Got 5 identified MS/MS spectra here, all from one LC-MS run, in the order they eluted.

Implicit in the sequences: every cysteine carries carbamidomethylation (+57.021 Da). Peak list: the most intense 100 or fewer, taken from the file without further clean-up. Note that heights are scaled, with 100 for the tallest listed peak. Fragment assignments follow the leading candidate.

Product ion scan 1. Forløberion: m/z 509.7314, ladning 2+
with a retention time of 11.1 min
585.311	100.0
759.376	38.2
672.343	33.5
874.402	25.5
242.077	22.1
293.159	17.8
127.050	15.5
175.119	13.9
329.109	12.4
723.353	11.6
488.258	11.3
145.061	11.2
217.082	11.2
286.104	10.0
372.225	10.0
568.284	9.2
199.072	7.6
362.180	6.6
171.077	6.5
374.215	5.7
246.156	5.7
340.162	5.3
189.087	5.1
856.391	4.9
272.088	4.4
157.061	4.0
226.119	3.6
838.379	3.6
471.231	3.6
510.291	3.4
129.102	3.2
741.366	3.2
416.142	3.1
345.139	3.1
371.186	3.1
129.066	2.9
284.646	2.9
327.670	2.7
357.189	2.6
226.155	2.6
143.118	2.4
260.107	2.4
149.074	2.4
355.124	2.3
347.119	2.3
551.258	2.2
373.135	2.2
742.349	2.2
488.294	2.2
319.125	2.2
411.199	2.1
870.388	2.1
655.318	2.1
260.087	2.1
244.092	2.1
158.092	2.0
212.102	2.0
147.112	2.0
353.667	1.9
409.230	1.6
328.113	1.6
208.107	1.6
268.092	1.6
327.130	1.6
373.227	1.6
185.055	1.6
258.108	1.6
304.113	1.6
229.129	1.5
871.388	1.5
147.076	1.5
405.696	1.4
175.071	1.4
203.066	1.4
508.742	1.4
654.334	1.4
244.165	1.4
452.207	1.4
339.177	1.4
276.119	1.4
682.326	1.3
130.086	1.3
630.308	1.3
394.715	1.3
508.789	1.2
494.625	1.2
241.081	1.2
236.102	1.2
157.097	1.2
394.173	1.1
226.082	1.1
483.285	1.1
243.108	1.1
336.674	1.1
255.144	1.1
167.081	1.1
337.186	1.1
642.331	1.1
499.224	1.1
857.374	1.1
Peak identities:
175.119 → y1 +R
246.156 → y2 +A
374.215 → y3 +Q
488.258 → y4 +N
585.311 → y5 +P
293.159 → y5²⁺
672.343 → y6 +S
336.674 → y6²⁺
759.376 → y7 +S
874.402 → y8 +D
145.061 → b1 +(+43.01)-T
260.087 → b2 +D
347.119 → b3 +S
158.092 → y1-NH3
229.129 → y2-NH3
357.189 → y3-NH3
471.231 → y4-NH3
568.284 → y5-NH3
284.646 → y5-NH3²⁺
654.334 → y6-H2O
655.318 → y6-NH3
327.670 → y6-H2O²⁺
741.366 → y7-H2O
742.349 → y7-NH3
371.186 → y7-H2O²⁺
856.391 → y8-H2O
857.374 → y8-NH3
242.077 → b2-H2O
329.109 → b3-H2O
416.142 → b4-H2O
319.125 → a3
147.076 → int SS-CO
157.061 → int SS-H2O
175.071 → int SS
185.055 → int DS-H2O
203.066 → int DS
212.102 → int PN
243.108 → int NQ
340.162 → int PNQ
411.199 → int PNQA
Match: (+43.01)-TDSSPNQAR
P(correct): 0.99
Error: +0.7 ppm | Matched intensity: 68% | From protein: Polypyrimidine tract-binding protein 1 (PTBP1, P26599) | Precursor neutral mass: 1017.448 Da

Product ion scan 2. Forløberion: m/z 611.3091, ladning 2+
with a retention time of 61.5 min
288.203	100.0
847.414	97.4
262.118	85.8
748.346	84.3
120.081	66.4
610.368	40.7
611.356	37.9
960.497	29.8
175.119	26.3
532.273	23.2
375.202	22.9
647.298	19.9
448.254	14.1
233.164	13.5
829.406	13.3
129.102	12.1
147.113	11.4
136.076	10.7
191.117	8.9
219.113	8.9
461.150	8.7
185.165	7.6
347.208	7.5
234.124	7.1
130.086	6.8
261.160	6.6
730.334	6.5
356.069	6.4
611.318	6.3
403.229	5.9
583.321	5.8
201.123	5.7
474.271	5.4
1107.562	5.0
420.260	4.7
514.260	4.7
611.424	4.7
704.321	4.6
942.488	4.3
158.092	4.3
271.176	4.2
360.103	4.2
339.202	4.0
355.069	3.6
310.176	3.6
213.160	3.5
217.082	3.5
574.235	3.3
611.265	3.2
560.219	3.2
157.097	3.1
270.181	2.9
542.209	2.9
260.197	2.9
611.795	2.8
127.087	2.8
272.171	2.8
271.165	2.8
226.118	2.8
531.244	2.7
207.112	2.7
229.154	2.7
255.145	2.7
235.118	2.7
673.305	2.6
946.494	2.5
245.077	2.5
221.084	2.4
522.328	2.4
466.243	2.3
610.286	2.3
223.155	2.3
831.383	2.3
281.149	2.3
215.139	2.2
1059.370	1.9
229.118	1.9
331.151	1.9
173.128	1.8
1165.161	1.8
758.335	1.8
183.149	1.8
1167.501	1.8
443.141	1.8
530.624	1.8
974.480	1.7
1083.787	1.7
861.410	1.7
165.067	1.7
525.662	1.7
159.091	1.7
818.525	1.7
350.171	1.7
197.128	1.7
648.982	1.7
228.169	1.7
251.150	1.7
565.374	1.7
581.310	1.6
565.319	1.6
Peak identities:
175.119 → y1 +R
288.203 → y2 +I
403.229 → y3 +D
532.273 → y4 +E
647.298 → y5 +D
748.346 → y6 +T
847.414 → y7 +V
960.497 → y8 +I
1107.562 → y9 +F
262.118 → b2 +(+43.01)-AF
375.202 → b3 +I
474.271 → b4 +V
158.092 → y1-NH3
271.176 → y2-NH3
514.260 → y4-H2O
730.334 → y6-H2O
829.406 → y7-H2O
942.488 → y8-H2O
234.124 → a2
347.208 → a3
173.128 → int VT-CO
185.165 → int IV-CO
201.123 → int VT
213.160 → int IV
217.082 → int TD
229.118 → int DI
233.164 → int FI-CO
245.077 → int DE
261.160 → int FI
360.103 → int DED
461.150 → int TDED
120.081 → immonium F
Match: (+43.01)-AFIVTDEDIR
P(correct): 0.99
Error: -0.1 ppm | Matched intensity: 69% | From protein: Methyl-CpG-binding domain protein 2 (MBD2, Q9UBB5) | Precursor neutral mass: 1220.604 Da

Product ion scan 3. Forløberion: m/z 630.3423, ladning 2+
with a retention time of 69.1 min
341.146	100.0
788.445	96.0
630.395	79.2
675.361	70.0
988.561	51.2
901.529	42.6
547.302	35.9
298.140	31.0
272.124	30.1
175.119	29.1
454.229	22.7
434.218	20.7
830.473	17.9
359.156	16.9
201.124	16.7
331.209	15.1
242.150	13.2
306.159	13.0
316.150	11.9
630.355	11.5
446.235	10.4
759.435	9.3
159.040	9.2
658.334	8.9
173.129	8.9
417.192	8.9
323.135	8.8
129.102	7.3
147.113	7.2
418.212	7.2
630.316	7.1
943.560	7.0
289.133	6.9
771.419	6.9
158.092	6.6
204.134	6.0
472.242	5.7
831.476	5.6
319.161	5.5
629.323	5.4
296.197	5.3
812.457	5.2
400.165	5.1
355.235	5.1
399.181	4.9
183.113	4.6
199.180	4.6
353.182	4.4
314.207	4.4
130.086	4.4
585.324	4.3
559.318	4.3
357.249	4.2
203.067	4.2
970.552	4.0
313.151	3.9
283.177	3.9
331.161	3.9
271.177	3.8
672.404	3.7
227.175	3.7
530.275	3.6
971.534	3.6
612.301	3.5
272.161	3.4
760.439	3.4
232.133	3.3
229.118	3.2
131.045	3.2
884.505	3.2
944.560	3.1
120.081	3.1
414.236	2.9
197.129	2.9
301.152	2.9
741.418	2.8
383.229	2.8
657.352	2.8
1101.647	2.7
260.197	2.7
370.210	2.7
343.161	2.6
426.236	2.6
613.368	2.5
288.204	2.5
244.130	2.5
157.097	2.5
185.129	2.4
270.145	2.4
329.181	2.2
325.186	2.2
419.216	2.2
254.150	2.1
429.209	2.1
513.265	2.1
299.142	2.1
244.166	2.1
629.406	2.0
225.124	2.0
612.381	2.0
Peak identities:
175.119 → y1 +R
306.159 → y2 +M
434.218 → y3 +Q
547.302 → y4 +I
675.361 → y5 +Q
788.445 → y6 +L
901.529 → y7 +L
988.561 → y8 +S
1101.647 → y9 +L
159.040 → b1 +(+43.01)-D
272.124 → b2 +L
359.156 → b3 +S
472.242 → b4 +L
585.324 → b5 +L
158.092 → y1-NH3
289.133 → y2-NH3
417.192 → y3-NH3
530.275 → y4-NH3
658.334 → y5-NH3
771.419 → y6-NH3
884.505 → y7-NH3
970.552 → y8-H2O
971.534 → y8-NH3
341.146 → b3-H2O
454.229 → b4-H2O
131.045 → a1
244.130 → a2
331.161 → a3
173.129 → int LS-CO
183.113 → int LS-H2O
199.180 → int LL-CO
201.124 → int LS
227.175 → int LL
242.150 → int LQ
296.197 → int LSL-H2O
314.207 → int LSL
355.235 → int LLQ
370.210 → int QIQ
Match: (+43.01)-DLSLLQIQMR
P(correct): 0.99
Error: -0.2 ppm | Matched intensity: 64% | Precursor neutral mass: 1258.670 Da

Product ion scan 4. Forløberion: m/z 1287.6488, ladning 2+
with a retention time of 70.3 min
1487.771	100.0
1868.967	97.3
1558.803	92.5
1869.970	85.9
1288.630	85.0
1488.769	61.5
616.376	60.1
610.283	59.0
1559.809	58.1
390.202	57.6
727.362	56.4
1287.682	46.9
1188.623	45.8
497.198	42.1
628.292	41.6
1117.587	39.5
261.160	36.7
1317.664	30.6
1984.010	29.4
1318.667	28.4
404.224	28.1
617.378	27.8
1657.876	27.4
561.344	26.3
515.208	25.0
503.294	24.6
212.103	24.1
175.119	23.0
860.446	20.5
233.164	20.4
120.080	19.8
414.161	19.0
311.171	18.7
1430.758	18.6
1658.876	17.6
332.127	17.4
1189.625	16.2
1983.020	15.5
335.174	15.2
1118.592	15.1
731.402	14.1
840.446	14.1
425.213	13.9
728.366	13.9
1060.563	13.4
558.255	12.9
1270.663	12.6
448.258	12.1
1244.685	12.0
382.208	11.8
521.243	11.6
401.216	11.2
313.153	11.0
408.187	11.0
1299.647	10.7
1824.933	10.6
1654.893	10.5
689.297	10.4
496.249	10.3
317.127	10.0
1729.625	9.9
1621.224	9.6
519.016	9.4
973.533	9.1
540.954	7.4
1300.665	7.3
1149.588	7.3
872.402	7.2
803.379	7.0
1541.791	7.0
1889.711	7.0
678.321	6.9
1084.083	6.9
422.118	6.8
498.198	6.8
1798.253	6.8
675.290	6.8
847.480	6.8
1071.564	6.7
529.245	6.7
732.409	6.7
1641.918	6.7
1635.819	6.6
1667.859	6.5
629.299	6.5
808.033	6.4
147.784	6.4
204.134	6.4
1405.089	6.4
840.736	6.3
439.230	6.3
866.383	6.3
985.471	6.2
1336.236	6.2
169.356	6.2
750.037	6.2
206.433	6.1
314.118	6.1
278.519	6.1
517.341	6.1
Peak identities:
175.119 → y1 +R
404.224 → y3 +TQ
503.294 → y4 +V
616.376 → y5 +I
731.402 → y6 +D
860.446 → y7 +E
973.533 → y8 +I
1060.563 → y9 +S
1117.587 → y10 +G
1188.623 → y11 +A
1317.664 → y12 +E
1430.758 → y13 +L
1487.771 → y14 +G
1558.803 → y15 +A
1657.876 → y16 +V
1868.967 → y18 +PN
1983.020 → y19 +N
261.160 → b2 +FL
390.202 → b3 +E
521.243 → b4 +M
803.379 → b7 +ANP
1299.647 → y12-H2O
1541.791 → y15-NH3
689.297 → b6-NH3
233.164 → a2
212.103 → int NP
311.171 → int PNV
314.118 → int EMA-H2O
317.127 → int MAN
332.127 → int EMA
382.208 → int PNVA
425.213 → int NPNV
439.230 → int PNVAG
120.080 → immonium F
617.378 → y5+i
732.409 → y6+i
1118.592 → y10+i
1189.625 → y11+i
1318.667 → y12+i
1488.769 → y14+i
1559.809 → y15+i
1658.876 → y16+i
1869.970 → y18+i
1984.010 → y19+i
Match: FLEMANPNVAGLEAGSIEDIVTQR
P(correct): 0.99
Error: +1.4 ppm | Matched intensity: 62% | From protein: Microtubule-actin cross-linking factor 1, isoforms 1/2/3/4/5 (MACF1, Q9UPN3) | Precursor neutral mass: 2573.283 Da

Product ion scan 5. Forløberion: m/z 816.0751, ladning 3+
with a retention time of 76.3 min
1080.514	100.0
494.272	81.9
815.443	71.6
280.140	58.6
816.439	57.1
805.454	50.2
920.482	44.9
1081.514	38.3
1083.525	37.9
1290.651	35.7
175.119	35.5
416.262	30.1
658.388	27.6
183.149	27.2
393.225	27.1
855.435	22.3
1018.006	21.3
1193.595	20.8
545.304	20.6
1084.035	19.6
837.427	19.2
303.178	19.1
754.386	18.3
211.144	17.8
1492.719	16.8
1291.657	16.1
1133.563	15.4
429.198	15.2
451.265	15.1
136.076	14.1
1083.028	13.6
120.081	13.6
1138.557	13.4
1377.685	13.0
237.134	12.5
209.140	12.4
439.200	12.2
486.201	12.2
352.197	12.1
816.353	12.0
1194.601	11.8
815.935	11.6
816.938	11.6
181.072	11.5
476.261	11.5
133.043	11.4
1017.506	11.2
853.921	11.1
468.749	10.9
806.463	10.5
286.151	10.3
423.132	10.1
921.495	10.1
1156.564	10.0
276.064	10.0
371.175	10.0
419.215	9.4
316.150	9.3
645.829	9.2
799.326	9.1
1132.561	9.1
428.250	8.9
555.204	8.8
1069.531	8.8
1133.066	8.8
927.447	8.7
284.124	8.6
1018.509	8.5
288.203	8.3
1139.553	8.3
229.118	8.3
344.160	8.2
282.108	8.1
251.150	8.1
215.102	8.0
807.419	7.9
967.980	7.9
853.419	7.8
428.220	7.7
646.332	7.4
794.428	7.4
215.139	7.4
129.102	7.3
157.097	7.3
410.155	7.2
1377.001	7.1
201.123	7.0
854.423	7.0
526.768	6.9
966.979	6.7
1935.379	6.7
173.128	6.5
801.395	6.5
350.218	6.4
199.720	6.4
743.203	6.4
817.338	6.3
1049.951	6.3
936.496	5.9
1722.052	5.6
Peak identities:
175.119 → y1 +R
303.178 → y2 +Q
416.262 → y3 +L
545.304 → y4 +E
658.388 → y5 +L
805.454 → y6 +F
920.482 → y7 +D
1080.514 → y8 +C
1193.595 → y9 +I
1290.651 → y10 +P
645.829 → y10²⁺
1377.685 → y11 +S
1492.719 → y12 +D
280.140 → b2 +(+43.01)-VH
393.225 → b3 +L
494.272 → b4 +T
754.386 → b6 +PY
855.435 → b7 +T
428.220 → b7²⁺
1069.531 → b9 +VD
1156.564 → b10 +S
286.151 → y2-NH3
476.261 → b4-H2O
837.427 → b7-H2O
419.215 → b7-H2O²⁺
936.496 → b8-H2O
468.749 → b8-H2O²⁺
1138.557 → b10-H2O
173.128 → int TV-CO
183.149 → int PI-CO
201.123 → int TV
211.144 → int PI
215.102 → int VD
215.139 → int LT
251.150 → int HL
276.064 → int CD
316.150 → int TVD
352.197 → int HLT
371.175 → int PIC
423.132 → int CDF
486.201 → int PICD
120.081 → immonium F
133.043 → immonium C(cam)
136.076 → immonium Y
646.332 → y10²⁺+i
806.463 → y6+i
1081.514 → y8+i
1139.553 → b10-H2O+i
1194.601 → y9+i
1291.657 → y10+i
Match: (+43.01)-VHLTPYTVDSPICDFLELQR
P(correct): 0.99
Error: +1.5 ppm | Matched intensity: 62% | From protein: Cell cycle and apoptosis regulator protein 2 (CCAR2, Q8N163) | Precursor neutral mass: 2445.203 Da

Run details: This one is from Homo sapiens. Sample details: clinical group: histologically normal; time: adult; material: CD4+ T cells; extract: basic reversed-phase peptide fractionation; method: basic reversed-phase fractionation, LTQ Orbitrap Elite; fraction: 15. The digestion used trypsin. The data were collected using HCD fragmentation.